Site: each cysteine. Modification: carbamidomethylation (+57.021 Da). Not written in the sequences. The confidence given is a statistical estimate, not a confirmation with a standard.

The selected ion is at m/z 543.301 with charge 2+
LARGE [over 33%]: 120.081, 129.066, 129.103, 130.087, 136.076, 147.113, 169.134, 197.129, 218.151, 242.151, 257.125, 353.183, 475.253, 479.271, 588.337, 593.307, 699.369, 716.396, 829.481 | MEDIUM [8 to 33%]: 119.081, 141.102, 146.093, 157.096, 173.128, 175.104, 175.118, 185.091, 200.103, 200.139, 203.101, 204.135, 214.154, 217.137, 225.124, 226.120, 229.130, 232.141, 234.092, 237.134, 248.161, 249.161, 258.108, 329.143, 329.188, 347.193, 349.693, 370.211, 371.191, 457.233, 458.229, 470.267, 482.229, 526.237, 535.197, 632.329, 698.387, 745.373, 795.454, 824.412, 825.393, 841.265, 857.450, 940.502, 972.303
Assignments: b2+ (129.07), y1-H2O+ (129.10), y1-NH3+ (130.09), y1+ (147.11), int. AQ (200.10), y2-H2O+ (200.14), int. QI-CO (214.15), y2+ (218.15), a3+ (229.13), int. QI (242.15), b3+ (257.13), int. QE (258.11), y3+ (347.19), y6-H2O++ (349.69), b4-NH3+ (353.18), b4+ (370.21), int. LQE (371.19), y4-NH3+ (458.23), y8-H2O++ (470.27), y4+ (475.25), y8++ (479.27), y5+ (588.34), y6-H2O+ (698.39), y6-NH3+ (699.37), y6+ (716.40), y7+ (829.48)
Proposed peptides:
#1 GAQIQLQEAK - 99%
Modifications: none | Theoretical neutral mass: 1084.5877 Da | Stretches of unproven order: G1-A2

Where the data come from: The sample was taken from Bombyx mori. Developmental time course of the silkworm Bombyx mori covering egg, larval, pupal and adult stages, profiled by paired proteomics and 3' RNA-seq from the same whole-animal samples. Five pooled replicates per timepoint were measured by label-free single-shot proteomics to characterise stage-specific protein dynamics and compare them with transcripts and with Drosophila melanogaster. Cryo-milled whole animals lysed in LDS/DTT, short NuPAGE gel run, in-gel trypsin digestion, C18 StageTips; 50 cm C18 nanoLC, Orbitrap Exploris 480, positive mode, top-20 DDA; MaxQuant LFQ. The sample: material: whole animal; time: egg, freshly laid (white); stage: egg. Enzyme: trypsin. Mass spectrometer: Orbitrap Exploris 480. Fragmentation method: HCD.